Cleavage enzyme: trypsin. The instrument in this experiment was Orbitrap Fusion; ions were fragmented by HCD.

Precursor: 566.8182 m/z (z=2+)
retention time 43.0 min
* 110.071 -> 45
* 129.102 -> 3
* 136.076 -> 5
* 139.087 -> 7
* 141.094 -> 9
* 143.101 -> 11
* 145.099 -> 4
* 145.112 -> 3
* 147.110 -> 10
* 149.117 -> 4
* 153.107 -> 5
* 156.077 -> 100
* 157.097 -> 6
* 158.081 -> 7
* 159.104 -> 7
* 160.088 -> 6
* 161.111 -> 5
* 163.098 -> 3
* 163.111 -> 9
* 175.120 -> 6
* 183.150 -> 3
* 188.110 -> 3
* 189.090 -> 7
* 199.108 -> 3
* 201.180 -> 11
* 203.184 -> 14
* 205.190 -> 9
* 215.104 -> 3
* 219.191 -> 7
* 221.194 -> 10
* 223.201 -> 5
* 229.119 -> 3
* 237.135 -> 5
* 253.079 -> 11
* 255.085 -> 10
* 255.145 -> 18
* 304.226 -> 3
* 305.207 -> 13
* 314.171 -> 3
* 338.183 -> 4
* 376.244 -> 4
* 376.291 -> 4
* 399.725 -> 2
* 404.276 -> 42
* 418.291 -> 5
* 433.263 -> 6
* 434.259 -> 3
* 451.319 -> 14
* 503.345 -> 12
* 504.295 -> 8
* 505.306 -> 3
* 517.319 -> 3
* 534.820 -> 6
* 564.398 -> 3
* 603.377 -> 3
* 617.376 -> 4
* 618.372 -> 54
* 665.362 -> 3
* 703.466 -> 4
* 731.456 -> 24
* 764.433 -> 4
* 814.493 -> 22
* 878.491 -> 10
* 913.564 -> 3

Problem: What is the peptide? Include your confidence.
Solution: (itraq8)-VVDLM(ox)VH
Confidence: near certain
Alternatives: none

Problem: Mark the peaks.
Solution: 110.07 is imm H, 156.08 is y(1), 215.10 is internal VD, 229.12 is internal DL, 237.14 is y(2)-H2O, 255.15 is y(2), 338.18 is y(3)-CH4SO, 404.28 is b(1), 503.35 is b(2), 534.82 is prec-CH4SO++, 618.37 is b(3), 665.36 is y(6)-CH4SO, 703.47 is a(4), 731.46 is b(4), 814.49 is b(5)-CH4SO, 878.49 is b(5), 913.56 is b(6)-CH4SO

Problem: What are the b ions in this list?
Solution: b1, b2, b3, b4 and b5.

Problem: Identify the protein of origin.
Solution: Glyceraldehyde-3-phosphate dehydrogenase (GAPDH, P00355), residues 322 to 328 (shared; other genes: 2).